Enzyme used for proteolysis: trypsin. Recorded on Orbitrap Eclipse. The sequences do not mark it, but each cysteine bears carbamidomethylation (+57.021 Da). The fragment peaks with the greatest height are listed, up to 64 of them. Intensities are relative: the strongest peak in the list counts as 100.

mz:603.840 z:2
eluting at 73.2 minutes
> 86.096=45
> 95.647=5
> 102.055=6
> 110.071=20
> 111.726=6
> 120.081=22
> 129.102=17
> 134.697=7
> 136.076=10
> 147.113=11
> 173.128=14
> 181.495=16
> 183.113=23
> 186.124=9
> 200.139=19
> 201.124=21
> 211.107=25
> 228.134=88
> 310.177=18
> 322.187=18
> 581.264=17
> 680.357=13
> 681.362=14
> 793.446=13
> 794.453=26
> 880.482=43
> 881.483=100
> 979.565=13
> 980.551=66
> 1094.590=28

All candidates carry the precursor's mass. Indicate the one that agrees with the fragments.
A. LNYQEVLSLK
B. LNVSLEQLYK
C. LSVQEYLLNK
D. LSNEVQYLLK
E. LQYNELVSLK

B, namely LNVSLEQLYK. b and y ions with a match: 3 for A, 6 for B, 2 for C, 2 for D and 1 for E.

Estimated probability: 99%
Marked peaks:
imm L/I: 86.096
imm E: 102.055
y1-18: 129.102
imm Y: 136.076
y1: 147.113
int. SL-28: 173.128
int. SL-18: 183.113
a2: 200.139
int. SL: 201.124
b2-17: 211.107
b2: 228.134
y2: 310.177
y5: 680.357
y6: 793.446
y7: 880.482